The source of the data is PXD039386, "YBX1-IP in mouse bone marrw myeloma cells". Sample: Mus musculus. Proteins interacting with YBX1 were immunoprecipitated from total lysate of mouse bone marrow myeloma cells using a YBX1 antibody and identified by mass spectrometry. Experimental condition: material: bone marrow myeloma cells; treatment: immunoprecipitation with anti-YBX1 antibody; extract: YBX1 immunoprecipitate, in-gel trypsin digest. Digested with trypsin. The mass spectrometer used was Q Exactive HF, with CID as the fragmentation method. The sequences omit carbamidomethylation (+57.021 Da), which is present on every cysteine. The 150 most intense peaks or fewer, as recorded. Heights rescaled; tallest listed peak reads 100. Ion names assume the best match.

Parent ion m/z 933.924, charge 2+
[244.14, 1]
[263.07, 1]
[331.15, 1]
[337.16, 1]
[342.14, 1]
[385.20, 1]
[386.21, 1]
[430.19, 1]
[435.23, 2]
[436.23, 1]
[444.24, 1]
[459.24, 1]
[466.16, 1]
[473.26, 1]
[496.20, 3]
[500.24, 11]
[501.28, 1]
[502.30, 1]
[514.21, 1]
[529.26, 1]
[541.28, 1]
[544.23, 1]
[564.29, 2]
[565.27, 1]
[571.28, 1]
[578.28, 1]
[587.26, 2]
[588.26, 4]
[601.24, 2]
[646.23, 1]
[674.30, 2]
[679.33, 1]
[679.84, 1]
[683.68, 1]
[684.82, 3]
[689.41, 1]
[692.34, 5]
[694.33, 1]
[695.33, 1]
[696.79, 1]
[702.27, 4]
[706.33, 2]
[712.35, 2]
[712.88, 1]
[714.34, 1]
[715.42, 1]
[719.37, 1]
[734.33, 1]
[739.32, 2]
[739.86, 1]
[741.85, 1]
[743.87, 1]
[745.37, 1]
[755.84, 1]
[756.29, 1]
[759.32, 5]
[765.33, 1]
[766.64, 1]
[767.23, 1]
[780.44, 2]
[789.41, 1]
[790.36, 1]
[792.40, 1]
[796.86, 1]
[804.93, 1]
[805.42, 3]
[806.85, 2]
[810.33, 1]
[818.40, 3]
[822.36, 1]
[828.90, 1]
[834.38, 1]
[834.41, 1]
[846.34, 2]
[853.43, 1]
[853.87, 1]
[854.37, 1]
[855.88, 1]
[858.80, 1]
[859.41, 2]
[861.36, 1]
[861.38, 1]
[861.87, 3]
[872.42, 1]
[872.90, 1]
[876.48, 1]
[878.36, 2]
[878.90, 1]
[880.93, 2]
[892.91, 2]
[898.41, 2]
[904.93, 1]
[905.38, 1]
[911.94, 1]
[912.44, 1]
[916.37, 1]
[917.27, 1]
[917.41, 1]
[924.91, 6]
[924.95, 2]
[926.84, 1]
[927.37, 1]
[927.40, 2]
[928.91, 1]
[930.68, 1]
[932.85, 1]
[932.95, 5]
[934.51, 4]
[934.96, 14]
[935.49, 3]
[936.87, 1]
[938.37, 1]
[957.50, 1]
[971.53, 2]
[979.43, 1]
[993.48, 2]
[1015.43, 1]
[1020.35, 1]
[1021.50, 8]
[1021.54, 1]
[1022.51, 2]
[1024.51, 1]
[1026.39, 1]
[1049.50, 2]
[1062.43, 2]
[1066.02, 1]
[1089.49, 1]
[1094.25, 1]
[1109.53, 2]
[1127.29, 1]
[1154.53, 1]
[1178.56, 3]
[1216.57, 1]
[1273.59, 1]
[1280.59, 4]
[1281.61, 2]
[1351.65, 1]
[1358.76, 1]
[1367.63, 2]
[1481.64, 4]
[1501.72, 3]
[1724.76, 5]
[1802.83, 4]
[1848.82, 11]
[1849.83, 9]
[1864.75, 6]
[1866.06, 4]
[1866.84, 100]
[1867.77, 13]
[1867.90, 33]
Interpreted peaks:
1866.84: precursor
500.24: b(5)
1021.50: y(8)
924.91: precursor-H2O 2+
692.34: y(5)
759.32: b(8)
1724.76: y(15)
1280.59: y(11)
805.42: y(6)
846.34: b(9)
1062.43: b(11)
898.41: y(16) 2+
1367.63: y(12)
587.26: b(6)
564.29: y(4)
435.23: y(3)
957.50: y(8)-CH4SO
385.20: b(4)
916.37: b(10)-NH3
1216.57: y(11)-CH4SO
854.37: y(15)-H2O 2+ isotope
853.87: y(15)-H2O 2+
ID: AALEDSN(deam)GSSELQEIM(ox)R
Match confidence: strong, 95%
Mods: deamidation on N7 and oxidation on M16; Formula: C74H123N21O33S; Calculated mass: 1865.8313 Da; Intensity explained: 38%; Backbone bonds with an ion: 11 of 16; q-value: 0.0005; Protein match: Epidermal growth factor receptor kinase substrate 8 (Eps8, Q08509); Residues: 781-797; Neutral mass: 1865.833 Da